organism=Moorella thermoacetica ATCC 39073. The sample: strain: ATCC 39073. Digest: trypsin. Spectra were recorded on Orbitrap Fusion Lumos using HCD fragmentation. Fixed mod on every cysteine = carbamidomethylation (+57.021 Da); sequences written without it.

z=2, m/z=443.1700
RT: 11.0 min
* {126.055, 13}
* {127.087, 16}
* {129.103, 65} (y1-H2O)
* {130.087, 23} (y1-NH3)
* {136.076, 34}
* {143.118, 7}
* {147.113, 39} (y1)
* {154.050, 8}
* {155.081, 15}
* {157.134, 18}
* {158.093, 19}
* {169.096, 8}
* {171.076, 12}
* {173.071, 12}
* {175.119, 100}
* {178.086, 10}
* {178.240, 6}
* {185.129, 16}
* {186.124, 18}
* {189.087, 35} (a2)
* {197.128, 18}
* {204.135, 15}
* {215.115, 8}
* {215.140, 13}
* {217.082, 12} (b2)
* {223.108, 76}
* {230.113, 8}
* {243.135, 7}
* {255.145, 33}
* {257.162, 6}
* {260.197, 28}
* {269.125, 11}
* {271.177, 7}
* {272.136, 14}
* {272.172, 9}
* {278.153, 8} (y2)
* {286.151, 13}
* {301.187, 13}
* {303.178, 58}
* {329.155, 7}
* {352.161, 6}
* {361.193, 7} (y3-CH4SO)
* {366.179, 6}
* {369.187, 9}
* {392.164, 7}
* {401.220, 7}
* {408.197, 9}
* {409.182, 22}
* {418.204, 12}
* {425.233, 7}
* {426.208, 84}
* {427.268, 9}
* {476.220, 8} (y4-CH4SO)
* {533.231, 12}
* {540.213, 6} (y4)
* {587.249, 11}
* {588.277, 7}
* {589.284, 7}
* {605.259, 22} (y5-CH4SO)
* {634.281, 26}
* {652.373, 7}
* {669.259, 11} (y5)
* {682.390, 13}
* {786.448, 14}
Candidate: SEEDM[+15.9949]MK
Probability: 85%
Other contenders: SEEDMM[+15.9949]K - 5%
Cleavages seen: 4 of 6; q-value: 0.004; Neutral mass: 884.325 Da